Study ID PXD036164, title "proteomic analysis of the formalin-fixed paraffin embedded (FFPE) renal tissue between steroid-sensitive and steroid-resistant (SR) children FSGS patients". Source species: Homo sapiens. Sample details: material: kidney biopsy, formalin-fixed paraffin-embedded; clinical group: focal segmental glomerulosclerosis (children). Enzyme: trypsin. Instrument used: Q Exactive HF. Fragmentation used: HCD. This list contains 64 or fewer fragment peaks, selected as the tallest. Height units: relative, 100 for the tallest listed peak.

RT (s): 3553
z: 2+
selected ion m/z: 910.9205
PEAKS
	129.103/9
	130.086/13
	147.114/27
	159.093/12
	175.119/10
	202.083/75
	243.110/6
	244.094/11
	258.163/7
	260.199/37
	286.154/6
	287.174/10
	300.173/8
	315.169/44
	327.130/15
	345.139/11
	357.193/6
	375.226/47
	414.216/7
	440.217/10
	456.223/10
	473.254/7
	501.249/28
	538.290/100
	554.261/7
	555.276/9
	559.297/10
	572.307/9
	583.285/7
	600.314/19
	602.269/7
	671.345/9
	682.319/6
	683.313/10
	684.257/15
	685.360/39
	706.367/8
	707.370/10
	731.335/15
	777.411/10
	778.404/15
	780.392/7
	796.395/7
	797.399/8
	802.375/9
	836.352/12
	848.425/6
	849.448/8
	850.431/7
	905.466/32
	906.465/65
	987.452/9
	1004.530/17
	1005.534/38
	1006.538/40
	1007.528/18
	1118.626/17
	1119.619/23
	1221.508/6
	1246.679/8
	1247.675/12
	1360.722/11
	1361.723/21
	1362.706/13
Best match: SNIWVAGDAAC[+47.9847]FYDIK (prob. 0.90)
Modified residues: trioxidation on C11; Elemental formula: C81H117N19O27S; Monoisotopic mass: 1819.8087 Da; Precursor error: +9.7 ppm; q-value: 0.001; Protein match: Apoptosis-inducing factor 1, mitochondrial (AIFM1, O95831); Location: 431-446; Organism: Homo sapiens; Order not shown by the fragments: S1-N2, A6-A10
Marked peaks:
147.11	y1
260.20	y2
375.23	y3
538.29	y4
685.36	y5
836.35	y6
1221.51	y11
202.08	b2
315.17	b3
501.25	b4
600.31	b5
129.10	y1-H2O
130.09	y1-NH3
583.29	b5-NH3
287.17	a3
473.25	a4
244.09	AGD internal
300.17	IW internal
357.19	WVA internal
414.22	NIW internal
159.09	immonium W